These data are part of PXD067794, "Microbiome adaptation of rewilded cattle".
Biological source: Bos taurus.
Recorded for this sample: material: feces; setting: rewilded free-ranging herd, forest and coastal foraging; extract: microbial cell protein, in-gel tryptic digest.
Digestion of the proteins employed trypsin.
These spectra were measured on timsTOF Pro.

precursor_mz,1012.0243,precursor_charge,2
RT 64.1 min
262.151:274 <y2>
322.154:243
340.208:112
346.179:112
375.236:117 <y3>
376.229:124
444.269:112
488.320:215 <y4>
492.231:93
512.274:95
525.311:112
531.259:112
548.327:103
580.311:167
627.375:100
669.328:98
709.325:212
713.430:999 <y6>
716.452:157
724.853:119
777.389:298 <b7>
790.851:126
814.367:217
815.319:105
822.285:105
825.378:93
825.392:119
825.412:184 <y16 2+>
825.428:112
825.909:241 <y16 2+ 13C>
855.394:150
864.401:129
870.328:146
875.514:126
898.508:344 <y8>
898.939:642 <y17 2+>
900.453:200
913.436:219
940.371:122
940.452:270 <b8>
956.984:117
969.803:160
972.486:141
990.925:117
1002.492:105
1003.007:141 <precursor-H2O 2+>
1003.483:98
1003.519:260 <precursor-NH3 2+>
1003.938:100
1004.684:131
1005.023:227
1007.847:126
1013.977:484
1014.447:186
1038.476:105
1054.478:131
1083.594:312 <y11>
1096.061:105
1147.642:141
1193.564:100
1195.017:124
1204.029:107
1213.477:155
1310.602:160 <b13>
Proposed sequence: LLFW[+15.9949]GGSYGGAGQPQLISR
Chance of being right: 70%
Also possible: another sequence or form, probability 30%